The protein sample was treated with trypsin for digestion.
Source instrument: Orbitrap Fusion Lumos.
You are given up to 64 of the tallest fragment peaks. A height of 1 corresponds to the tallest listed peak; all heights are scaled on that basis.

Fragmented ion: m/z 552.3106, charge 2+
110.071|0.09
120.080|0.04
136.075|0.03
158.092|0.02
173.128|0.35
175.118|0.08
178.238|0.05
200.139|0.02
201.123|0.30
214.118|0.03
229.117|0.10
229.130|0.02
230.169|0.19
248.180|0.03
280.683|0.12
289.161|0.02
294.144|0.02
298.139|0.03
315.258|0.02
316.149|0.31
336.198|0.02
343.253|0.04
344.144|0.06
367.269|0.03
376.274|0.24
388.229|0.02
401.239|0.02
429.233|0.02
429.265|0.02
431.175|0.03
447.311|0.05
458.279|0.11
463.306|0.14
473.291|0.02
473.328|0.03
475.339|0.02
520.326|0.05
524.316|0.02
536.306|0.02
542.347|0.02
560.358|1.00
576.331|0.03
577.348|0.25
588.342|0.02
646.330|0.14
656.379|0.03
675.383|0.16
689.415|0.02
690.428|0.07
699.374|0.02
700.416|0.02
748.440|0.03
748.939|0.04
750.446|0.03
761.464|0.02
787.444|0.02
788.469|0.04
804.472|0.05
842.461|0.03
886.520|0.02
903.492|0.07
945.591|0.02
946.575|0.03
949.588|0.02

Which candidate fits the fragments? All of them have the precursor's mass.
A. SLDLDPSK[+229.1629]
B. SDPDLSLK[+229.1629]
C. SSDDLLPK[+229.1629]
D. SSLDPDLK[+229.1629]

SLDLDPSK[+229.1629], candidate A.

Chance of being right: 99%
Peak identities:
* 376.274 = y(1)
* 463.306 = y(2)
* 560.358 = y(3)
* 675.383 = y(4)
* 788.469 = y(5)
* 903.492 = y(6)
* 201.123 = b(2)
* 316.149 = b(3)
* 429.233 = b(4)
* 542.347 = y(3)-H2O
* 298.139 = b(3)-H2O
* 173.128 = a(2)
* 401.239 = a(4)
* 229.117 = int(LD)
* 344.144 = int(DLD)
* 230.169 = tag ion